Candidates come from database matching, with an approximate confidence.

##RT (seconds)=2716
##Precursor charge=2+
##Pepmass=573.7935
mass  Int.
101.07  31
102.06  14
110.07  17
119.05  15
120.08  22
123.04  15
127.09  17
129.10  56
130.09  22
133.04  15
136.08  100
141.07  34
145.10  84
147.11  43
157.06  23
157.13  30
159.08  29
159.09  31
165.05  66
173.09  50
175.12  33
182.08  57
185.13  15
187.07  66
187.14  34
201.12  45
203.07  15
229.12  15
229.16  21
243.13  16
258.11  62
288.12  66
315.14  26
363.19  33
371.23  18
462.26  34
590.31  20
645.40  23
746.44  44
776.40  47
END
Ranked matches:
1. ADALWQVSEK (prob. 99%)
Cleavages seen: 7 of 9
Species: Phaeodactylum tricornutum
Order not fixed by the main ion series: A1-D2, S8-E9
Peak assignments:
| m/z | ion |
|---|---|
| 147.11 | y1+ |
| 363.19 | y3+ |
| 462.26 | y4+ |
| 590.31 | y5+ |
| 776.40 | y6+ |
| 187.07 | b2+ |
| 258.11 | b3+ |
| 129.10 | y1-H2O+ |
| 130.09 | y1-NH3+ |
| 159.08 | a2+ |
| 101.07 | Imm-Q |
| 102.06 | Imm-E |
| 159.09 | Imm-W |

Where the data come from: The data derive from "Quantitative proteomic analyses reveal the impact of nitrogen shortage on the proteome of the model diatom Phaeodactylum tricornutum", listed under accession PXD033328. The biological material was derived from Phaeodactylum tricornutum. Recorded for this sample: strain: Pt1 CCMP2561; material: cells; time: 7 days. The proteins were cleaved with trypsin. These are HCD spectra acquired on Q Exactive HF.